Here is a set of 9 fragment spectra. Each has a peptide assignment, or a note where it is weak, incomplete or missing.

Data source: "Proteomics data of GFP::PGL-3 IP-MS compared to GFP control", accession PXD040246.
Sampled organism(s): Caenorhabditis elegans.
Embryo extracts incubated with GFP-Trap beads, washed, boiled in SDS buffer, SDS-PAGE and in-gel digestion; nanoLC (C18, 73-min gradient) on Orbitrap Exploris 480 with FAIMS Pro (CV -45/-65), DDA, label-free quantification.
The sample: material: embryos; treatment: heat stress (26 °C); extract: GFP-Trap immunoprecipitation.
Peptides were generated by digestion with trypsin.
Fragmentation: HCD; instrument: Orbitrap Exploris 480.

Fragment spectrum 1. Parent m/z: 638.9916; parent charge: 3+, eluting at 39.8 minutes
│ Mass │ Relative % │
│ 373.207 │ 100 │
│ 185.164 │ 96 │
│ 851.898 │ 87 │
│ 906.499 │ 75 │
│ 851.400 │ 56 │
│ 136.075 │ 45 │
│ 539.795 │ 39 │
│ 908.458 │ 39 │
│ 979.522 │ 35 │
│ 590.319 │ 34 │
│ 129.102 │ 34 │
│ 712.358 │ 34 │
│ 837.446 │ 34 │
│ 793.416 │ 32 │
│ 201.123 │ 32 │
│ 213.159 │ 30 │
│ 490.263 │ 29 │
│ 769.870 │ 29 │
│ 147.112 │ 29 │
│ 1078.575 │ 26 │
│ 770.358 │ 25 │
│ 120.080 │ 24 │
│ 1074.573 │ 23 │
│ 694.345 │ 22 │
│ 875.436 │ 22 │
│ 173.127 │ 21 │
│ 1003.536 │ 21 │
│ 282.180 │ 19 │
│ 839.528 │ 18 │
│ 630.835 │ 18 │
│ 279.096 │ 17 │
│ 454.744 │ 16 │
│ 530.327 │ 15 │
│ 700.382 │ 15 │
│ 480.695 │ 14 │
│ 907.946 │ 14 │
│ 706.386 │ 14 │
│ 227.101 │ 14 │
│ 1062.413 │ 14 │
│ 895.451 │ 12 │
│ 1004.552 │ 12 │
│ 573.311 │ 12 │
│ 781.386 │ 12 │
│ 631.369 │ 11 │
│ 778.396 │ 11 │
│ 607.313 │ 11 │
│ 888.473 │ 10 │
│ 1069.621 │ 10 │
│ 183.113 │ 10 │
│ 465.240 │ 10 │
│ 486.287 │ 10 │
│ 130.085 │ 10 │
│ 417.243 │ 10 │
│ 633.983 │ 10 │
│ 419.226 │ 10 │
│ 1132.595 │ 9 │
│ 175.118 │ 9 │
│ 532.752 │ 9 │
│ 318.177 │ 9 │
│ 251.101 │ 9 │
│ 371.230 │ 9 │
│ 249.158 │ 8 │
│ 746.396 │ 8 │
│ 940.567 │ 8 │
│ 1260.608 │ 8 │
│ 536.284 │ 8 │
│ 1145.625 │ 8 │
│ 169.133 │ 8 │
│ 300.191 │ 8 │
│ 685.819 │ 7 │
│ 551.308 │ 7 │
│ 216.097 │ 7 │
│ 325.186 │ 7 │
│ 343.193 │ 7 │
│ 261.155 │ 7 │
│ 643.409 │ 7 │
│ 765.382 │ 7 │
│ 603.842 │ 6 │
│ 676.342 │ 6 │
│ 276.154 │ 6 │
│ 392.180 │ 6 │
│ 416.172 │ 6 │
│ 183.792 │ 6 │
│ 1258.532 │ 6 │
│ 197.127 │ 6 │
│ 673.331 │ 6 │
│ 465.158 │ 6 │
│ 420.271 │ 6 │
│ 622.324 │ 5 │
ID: VLYDYDAAKEDELTLR as its M+1 isotope
Confidence in the match: 99%
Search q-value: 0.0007 | Species: Caenorhabditis elegans | Neutral mass: 1913.953 Da (M+1 peak)
Ion assignments: [(136.075, "imm(Y)"), (175.118, "y(1)"), (185.164, "a(2)"), (213.159, "b(2)"), (392.180, "internal LYD"), (465.158, "internal DYDA"), (573.311, "y(10) 2+"), (622.324, "y(11)-NH3 2+"), (630.835, "y(11) 2+"), (631.369, "y(5)"), (712.358, "y(12) 2+"), (746.396, "y(6)"), (769.870, "y(13) 2+"), (851.400, "y(14) 2+"), (851.898, "y(14) 2+ 13C"), (875.436, "y(7)"), (907.946, "y(15) 2+"), (1003.536, "y(8)"), (1074.573, "y(9)"), (1145.625, "y(10)")]

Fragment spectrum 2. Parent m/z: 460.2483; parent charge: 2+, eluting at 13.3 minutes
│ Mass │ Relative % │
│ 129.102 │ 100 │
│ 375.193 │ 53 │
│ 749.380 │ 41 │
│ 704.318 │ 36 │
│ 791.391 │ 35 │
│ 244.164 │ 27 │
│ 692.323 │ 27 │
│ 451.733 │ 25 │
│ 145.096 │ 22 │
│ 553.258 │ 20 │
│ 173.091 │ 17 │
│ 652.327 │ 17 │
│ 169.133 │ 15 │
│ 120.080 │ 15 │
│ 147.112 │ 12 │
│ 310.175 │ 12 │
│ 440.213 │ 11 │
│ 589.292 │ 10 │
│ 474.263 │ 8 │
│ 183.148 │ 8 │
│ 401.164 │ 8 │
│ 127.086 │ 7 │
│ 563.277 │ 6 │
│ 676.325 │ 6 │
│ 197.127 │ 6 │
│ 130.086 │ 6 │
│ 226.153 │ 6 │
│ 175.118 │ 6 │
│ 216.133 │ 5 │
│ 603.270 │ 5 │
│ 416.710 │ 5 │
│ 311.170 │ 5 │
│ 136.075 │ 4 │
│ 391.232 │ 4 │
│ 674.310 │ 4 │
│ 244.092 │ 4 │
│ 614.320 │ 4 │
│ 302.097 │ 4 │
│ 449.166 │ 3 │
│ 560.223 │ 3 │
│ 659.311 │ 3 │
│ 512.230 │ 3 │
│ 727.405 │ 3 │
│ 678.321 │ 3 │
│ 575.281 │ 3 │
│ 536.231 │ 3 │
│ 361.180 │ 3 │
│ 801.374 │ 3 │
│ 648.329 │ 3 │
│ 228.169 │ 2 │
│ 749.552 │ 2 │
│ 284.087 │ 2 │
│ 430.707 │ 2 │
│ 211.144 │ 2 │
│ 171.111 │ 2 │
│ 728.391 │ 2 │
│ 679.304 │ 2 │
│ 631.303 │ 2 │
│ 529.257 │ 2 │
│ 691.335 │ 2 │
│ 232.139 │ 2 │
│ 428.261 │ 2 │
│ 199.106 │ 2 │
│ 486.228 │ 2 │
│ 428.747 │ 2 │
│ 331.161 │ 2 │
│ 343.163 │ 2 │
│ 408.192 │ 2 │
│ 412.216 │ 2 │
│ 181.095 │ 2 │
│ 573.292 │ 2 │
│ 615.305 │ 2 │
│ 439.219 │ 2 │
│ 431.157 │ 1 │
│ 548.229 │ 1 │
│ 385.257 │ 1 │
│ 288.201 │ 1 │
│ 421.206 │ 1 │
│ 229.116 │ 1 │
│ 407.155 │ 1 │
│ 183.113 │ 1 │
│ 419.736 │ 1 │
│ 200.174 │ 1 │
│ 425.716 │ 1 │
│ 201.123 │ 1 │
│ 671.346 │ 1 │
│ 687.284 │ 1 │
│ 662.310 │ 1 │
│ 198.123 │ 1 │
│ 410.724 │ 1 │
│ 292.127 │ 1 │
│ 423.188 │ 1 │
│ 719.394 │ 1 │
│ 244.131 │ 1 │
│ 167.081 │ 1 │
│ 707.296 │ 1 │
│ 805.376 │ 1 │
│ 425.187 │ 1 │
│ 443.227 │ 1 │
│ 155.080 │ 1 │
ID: KVED[+57.0215]FPK
Confidence in the match: 70%
Neutral mass: 918.482 Da
Ion assignments: [(120.080, "imm(F)"), (129.102, "y(1)-H2O"), (130.086, "y(1)-NH3"), (147.112, "y(1)"), (200.174, "a(2)"), (211.144, "b(2)-NH3"), (226.153, "y(2)-H2O"), (228.169, "b(2)"), (244.164, "y(2)"), (391.232, "y(3)"), (401.164, "internal VED[+57.0215]"), (431.157, "internal ED[+57.0215]F-H2O"), (449.166, "internal ED[+57.0215]F"), (451.733, "p-NH3 2+"), (512.230, "b(4)-NH3"), (529.257, "b(4)"), (548.229, "internal VED[+57.0215]F"), (563.277, "y(4)"), (648.329, "a(5)"), (674.310, "y(5)-H2O"), (676.325, "b(5)"), (692.323, "y(5)"), (791.391, "y(6)")]

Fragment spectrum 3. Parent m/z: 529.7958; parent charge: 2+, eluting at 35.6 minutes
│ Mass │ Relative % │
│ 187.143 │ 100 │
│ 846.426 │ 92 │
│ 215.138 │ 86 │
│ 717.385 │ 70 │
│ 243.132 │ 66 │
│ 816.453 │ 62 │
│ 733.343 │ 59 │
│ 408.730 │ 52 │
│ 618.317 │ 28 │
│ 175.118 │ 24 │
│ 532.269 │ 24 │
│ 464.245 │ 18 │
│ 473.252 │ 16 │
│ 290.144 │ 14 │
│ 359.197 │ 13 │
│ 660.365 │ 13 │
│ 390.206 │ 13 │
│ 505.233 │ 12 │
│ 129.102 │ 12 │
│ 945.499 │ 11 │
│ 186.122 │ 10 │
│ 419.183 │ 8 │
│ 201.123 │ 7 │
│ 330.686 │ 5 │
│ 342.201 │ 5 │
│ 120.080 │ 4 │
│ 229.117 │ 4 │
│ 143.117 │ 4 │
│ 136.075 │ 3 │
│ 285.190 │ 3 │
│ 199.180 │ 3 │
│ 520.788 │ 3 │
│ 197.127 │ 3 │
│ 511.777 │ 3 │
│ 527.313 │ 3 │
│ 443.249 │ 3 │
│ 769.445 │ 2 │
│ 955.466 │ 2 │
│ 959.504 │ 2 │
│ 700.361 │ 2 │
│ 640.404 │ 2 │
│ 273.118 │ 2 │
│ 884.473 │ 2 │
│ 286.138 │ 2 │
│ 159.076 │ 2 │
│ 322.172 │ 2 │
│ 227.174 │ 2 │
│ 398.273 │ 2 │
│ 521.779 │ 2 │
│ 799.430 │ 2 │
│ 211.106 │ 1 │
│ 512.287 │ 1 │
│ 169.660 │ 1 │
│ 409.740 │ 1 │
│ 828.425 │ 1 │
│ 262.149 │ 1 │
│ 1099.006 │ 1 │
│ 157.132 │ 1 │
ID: LEVGKLEDR
Confidence in the match: 99%
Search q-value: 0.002 | Species: Caenorhabditis elegans | Neutral mass: 1057.577 Da
Ion assignments: [(175.118, "y(1)"), (186.122, "internal GK"), (201.123, "internal EV-CO"), (211.106, "internal EV-H2O"), (215.138, "a(2)"), (229.117, "internal EV"), (243.132, "b(2)"), (273.118, "y(2)-NH3"), (285.190, "internal VGK"), (286.138, "internal EVG"), (290.144, "y(2)"), (322.172, "y(5)-NH3 2+"), (330.686, "y(5) 2+"), (342.201, "b(3)"), (359.197, "y(6) 2+"), (398.273, "internal VGKL"), (408.730, "y(7) 2+"), (419.183, "y(3)"), (464.245, "y(8)-H2O 2+"), (473.252, "y(8) 2+"), (520.788, "p-H2O 2+"), (527.313, "b(5)"), (532.269, "y(4)"), (640.404, "b(6)"), (660.365, "y(5)"), (700.361, "y(6)-NH3"), (717.385, "y(6)"), (769.445, "b(7)"), (799.430, "y(7)-NH3"), (816.453, "y(7)"), (884.473, "b(8)"), (945.499, "y(8)")]

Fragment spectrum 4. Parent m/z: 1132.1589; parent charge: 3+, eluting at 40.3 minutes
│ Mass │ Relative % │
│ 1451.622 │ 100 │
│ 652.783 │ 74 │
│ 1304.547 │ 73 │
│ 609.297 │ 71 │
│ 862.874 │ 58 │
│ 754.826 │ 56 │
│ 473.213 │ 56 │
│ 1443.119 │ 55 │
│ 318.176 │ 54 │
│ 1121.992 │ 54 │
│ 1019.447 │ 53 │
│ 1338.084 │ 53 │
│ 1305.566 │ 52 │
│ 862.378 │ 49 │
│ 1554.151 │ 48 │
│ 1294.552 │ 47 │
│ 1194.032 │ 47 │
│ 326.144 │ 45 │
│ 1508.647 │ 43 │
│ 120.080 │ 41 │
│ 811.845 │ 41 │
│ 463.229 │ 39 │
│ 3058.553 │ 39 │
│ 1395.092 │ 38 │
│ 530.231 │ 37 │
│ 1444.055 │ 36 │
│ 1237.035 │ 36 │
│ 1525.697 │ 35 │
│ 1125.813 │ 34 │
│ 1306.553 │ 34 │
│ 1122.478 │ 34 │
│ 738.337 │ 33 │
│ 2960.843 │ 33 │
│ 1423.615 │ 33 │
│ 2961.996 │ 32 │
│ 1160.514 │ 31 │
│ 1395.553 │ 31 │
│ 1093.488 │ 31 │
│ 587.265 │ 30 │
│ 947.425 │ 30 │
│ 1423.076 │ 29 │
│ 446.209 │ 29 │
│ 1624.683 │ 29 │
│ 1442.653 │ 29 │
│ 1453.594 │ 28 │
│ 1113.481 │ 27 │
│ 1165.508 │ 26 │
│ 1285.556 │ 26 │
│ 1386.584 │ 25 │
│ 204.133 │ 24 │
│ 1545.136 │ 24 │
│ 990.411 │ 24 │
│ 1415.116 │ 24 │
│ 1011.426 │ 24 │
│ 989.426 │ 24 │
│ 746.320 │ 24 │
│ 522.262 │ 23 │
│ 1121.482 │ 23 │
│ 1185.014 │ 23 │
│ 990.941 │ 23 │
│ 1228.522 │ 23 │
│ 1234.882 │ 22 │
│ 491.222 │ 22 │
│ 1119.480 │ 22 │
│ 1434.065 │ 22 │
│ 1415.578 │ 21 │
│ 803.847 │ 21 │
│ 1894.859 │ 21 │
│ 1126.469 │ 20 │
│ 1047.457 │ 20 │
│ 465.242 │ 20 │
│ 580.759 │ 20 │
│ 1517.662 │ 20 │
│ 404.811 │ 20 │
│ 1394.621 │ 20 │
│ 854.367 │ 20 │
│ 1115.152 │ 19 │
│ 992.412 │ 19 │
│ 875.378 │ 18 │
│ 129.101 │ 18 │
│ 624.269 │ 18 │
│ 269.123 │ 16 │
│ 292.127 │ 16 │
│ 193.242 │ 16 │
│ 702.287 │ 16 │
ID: AGGTGFGGNSN[+0.9840]SGSGFGSGLTNGFGSGNNHESGFGGGK as its M+1 isotope
Confidence in the match: 70%
Could also be: AGGTGFGGNSNSGSGFGSGLTNGFGSGNNHESGFGGGK as its M+2 isotope (prob. 15%)
A deamidated peptide is hard to tell from a heavier isotope of the unmodified one.
Species: Caenorhabditis elegans | Neutral mass: 3393.455 Da (M+1 peak)
Ion assignments (first sequence): [(120.080, "imm(F)"), (129.101, "y(1)-H2O"), (204.133, "y(2)"), (269.123, "b(4)-H2O"), (292.127, "internal SGF"), (318.176, "y(4)"), (326.144, "b(5)-H2O"), (463.229, "a(6)"), (465.242, "y(5)"), (473.213, "b(6)-H2O"), (491.222, "b(6)"), (522.262, "y(6)"), (530.231, "b(7)-H2O"), (580.759, "y(12) 2+"), (609.297, "y(7)"), (624.269, "y(13) 2+"), (652.783, "y(14) 2+"), (702.287, "b(9)-NH3"), (738.337, "y(8)"), (746.320, "y(16)-NH3 2+"), (754.826, "y(16) 2+"), (811.845, "y(17) 2+"), (862.378, "y(18) 2+"), (862.874, "y(18) 2+ 13C"), (947.425, "y(20) 2+"), (989.426, "y(10)"), (990.941, "y(21) 2+"), (1019.447, "y(22) 2+"), (1121.482, "y(24) 2+"), (1121.992, "y(24) 2+ 13C"), (1125.813, "p-H2O 3+"), (1160.514, "y(12)"), (1185.014, "y(26)-NH3 2+"), (1228.522, "y(27)-NH3 2+"), (1237.035, "y(27) 2+"), (1285.556, "y(28)-H2O 2+"), (1294.552, "y(28) 2+"), (1304.547, "y(14)"), (1338.084, "y(29) 2+"), (1386.584, "y(30)-NH3 2+"), (1395.092, "y(30) 2+"), (1395.553, "b(17)-H2O"), (1423.615, "y(31) 2+"), (1443.119, "y(32)-H2O 2+"), (1451.622, "y(15)"), (1508.647, "y(16)"), (1545.136, "y(34)-H2O 2+"), (1554.151, "y(34) 2+"), (1624.683, "y(36)-NH3 2+")]

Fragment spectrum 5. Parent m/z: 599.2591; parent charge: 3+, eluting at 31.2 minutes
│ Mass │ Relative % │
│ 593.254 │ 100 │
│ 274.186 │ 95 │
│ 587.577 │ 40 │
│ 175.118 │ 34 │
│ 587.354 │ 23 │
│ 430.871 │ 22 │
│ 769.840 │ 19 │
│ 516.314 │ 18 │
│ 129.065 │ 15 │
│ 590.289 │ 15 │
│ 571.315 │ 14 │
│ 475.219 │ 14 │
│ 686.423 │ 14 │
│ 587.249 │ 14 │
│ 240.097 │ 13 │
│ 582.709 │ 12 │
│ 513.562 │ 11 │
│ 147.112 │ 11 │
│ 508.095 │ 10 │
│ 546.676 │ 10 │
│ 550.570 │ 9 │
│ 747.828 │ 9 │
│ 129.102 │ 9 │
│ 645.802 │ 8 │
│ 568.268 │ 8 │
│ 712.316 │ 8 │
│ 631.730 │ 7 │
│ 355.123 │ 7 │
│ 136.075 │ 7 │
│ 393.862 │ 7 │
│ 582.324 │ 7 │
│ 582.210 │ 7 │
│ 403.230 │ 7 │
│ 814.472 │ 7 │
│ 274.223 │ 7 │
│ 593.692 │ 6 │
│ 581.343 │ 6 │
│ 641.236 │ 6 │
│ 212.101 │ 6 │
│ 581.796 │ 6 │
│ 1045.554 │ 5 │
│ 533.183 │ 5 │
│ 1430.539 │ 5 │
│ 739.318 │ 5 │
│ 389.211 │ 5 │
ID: EQDDEPTEQVAIVER + a calcium ion in place of two protons (+37.947 Da) (site open)
Confidence in the match: 90%
Species: Caenorhabditis elegans | Neutral mass: 1794.755 Da
Ion assignments: [(175.118, "y(1)"), (240.097, "b(2)-H2O"), (355.123, "b(3)-H2O"), (403.230, "y(3)"), (475.219, "y(12) 3+"), (513.562, "y(13) 3+"), (516.314, "y(4)"), (587.354, "y(5)"), (590.289, "y(10) 2+"), (593.254, "p-H2O 3+"), (645.802, "y(11)-H2O 2+"), (686.423, "y(6)"), (712.316, "y(12) 2+"), (769.840, "y(13) 2+"), (814.472, "y(7)")]

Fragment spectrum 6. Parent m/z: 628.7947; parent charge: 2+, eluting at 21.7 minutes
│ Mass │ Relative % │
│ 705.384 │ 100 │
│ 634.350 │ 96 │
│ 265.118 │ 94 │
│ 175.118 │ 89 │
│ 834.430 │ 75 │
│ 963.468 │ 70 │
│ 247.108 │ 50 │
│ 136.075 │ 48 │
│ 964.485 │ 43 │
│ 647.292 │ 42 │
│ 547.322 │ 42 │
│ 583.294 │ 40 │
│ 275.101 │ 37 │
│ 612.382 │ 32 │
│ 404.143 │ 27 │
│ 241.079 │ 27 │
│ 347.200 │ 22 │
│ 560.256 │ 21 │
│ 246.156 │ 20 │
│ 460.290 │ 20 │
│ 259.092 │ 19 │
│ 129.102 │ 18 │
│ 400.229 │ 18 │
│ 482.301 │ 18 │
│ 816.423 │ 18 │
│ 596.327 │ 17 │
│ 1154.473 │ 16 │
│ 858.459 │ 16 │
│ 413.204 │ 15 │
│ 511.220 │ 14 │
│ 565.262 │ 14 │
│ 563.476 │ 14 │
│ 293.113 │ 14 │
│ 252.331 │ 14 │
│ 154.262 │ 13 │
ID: EYEEASSLTAR as its M+1 isotope
Confidence in the match: 99%
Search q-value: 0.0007 | Species: Caenorhabditis elegans | Neutral mass: 1255.575 Da (M+1 peak)
Ion assignments: [(136.075, "imm(Y)"), (175.118, "y(1)"), (241.079, "internal EE-H2O"), (246.156, "y(2)"), (259.092, "internal EE"), (265.118, "a(2)"), (275.101, "b(2)-H2O"), (293.113, "b(2)"), (347.200, "y(3)"), (404.143, "b(3)-H2O"), (460.290, "y(4)"), (547.322, "y(5)"), (634.350, "y(6)"), (705.384, "y(7)"), (816.423, "y(8)-H2O"), (834.430, "y(8)"), (963.468, "y(9)")]

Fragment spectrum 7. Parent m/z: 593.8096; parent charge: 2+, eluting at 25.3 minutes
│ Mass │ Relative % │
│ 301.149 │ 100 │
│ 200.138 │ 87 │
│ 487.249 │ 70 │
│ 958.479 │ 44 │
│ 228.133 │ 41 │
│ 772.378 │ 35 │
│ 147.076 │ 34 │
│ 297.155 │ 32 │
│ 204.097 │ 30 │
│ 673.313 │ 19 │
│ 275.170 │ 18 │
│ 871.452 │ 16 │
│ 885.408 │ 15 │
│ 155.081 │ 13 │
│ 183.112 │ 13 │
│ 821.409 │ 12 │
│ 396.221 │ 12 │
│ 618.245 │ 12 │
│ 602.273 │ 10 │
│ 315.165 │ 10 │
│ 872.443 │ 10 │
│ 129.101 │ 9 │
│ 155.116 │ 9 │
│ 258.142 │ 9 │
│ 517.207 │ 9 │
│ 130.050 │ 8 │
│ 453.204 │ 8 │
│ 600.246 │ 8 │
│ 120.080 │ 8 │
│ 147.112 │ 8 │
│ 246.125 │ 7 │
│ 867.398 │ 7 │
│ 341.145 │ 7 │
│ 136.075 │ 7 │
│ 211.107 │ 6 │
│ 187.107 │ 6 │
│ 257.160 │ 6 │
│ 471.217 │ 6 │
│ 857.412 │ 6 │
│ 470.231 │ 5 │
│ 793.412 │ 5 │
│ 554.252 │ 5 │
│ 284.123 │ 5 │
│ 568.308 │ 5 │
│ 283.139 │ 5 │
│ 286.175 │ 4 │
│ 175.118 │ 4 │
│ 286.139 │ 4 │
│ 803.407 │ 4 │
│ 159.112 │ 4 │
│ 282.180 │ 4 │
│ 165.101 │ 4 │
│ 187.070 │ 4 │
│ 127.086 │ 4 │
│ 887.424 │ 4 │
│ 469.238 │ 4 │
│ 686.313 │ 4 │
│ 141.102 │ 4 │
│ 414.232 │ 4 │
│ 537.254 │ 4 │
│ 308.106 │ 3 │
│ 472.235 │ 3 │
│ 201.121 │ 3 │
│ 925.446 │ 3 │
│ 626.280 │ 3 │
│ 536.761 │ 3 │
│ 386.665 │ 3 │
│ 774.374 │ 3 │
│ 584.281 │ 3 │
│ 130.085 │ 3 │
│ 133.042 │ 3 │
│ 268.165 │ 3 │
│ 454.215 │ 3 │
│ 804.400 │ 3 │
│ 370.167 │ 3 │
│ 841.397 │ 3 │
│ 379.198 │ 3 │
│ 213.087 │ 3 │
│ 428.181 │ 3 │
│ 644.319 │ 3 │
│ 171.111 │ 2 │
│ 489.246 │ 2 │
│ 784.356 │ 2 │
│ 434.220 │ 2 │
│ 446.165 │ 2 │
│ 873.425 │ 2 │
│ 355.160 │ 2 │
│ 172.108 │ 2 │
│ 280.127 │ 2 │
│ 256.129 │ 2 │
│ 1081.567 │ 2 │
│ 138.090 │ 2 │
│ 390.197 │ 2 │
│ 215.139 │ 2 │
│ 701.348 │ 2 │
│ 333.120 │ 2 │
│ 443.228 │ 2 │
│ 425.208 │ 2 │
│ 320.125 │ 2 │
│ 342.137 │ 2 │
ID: NLSVVADPDQK as its M+1 isotope
Confidence in the match: 99%
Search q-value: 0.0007 | Neutral mass: 1185.605 Da (M+1 peak)
Ion assignments: [(129.101, "y(1)-H2O"), (130.085, "y(1)-NH3"), (147.112, "y(1)"), (159.112, "internal SV-CO"), (171.111, "internal VA"), (183.112, "internal LS-H2O"), (187.070, "internal AD"), (187.107, "internal SV"), (200.138, "a(2)"), (201.121, "internal LS"), (211.107, "b(2)-NH3"), (213.087, "internal DP"), (228.133, "b(2)"), (257.160, "y(2)-H2O"), (258.142, "y(2)-NH3"), (268.165, "internal SVV-H2O"), (275.170, "y(2)"), (284.123, "internal ADP"), (286.139, "internal VAD"), (286.175, "internal SVV"), (297.155, "b(3)-H2O"), (315.165, "b(3)"), (341.145, "internal PDQ"), (390.197, "y(3)"), (396.221, "b(4)-H2O"), (414.232, "b(4)"), (469.238, "y(4)-H2O"), (487.249, "y(4)"), (602.273, "y(5)"), (673.313, "y(6)"), (772.378, "y(7)"), (871.452, "y(8)"), (958.479, "y(9)")]

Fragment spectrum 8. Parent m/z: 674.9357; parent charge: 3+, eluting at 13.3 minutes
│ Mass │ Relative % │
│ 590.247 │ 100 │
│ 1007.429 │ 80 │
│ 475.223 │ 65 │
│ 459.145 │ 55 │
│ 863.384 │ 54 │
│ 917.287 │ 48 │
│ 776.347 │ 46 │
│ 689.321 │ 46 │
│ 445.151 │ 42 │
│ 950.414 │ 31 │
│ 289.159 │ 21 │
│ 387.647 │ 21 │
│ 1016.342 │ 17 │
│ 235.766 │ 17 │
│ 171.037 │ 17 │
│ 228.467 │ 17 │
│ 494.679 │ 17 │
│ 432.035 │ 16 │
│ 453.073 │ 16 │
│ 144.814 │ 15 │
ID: C[+57.0215]N[+0.9840]GHASEC[+57.0215]VGSSSVDGENR
Confidence in the match: 90%
Species: Caenorhabditis elegans | Neutral mass: 2021.785 Da
Ion assignments: [(289.159, "y(2)"), (459.145, "b(8) 2+"), (475.223, "y(4)"), (590.247, "y(5)"), (689.321, "y(6)"), (776.347, "y(7)"), (863.384, "y(8)"), (917.287, "b(8)"), (950.414, "y(9)"), (1007.429, "y(10)"), (1016.342, "b(9)")]

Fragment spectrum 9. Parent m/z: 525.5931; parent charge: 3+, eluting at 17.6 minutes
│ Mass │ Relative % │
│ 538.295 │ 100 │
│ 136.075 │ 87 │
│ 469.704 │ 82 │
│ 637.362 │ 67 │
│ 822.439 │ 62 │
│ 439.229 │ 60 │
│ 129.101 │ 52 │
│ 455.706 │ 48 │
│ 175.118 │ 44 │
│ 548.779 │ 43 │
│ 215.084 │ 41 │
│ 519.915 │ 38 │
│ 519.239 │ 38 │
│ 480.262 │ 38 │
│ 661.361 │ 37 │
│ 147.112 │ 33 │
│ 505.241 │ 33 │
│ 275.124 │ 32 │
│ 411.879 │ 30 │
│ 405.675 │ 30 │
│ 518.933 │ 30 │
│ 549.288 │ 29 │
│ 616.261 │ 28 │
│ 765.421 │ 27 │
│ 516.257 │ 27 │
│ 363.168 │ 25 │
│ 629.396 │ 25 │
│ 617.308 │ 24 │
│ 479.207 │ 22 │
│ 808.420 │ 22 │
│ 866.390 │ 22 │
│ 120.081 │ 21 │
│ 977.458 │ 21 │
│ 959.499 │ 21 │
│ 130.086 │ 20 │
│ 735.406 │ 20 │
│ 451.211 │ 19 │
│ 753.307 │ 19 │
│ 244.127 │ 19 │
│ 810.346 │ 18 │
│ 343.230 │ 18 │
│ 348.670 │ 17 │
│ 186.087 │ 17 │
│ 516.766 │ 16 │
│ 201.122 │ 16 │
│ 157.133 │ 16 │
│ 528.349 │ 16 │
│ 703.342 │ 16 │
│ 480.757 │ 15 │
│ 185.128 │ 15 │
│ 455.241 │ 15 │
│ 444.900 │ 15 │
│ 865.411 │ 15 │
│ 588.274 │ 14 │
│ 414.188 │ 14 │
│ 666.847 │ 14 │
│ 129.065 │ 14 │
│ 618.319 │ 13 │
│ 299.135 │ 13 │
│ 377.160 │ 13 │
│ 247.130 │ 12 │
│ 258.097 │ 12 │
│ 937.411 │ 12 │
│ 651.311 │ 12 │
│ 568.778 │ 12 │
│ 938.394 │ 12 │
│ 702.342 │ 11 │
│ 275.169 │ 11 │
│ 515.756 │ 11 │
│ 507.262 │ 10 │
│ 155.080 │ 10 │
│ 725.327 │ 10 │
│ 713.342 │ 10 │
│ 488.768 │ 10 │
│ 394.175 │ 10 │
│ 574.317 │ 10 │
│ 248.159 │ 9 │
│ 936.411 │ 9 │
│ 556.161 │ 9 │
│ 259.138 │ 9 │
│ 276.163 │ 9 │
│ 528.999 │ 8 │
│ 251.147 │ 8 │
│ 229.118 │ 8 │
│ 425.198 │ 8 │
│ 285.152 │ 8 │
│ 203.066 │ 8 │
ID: C[+39.9949]VVHHHGQVVYTR
Confidence in the match: 75%
Neutral mass: 1573.757 Da
Ion assignments: [(136.075, "imm(Y)"), (175.118, "y(1)"), (186.087, "internal GQ"), (215.084, "a(2)"), (247.130, "internal HH-CO"), (259.138, "y(2)-NH3"), (275.124, "internal HH"), (276.163, "y(2)"), (285.152, "internal GQV"), (377.160, "b(6) 2+"), (405.675, "b(7) 2+"), (411.879, "y(10) 3+"), (439.229, "y(3)"), (444.900, "y(11) 3+"), (451.211, "a(4)"), (469.704, "b(8) 2+"), (479.207, "b(4)"), (480.262, "y(8) 2+"), (519.239, "b(9) 2+"), (519.915, "p-NH3 3+"), (538.295, "y(4)"), (548.779, "y(9) 2+"), (568.778, "b(10) 2+"), (616.261, "b(5)"), (617.308, "y(10) 2+"), (637.362, "y(5)"), (666.847, "y(11) 2+"), (725.327, "a(6)"), (753.307, "b(6)"), (765.421, "y(6)"), (810.346, "b(7)"), (822.439, "y(7)"), (938.394, "b(8)"), (959.499, "y(8)")]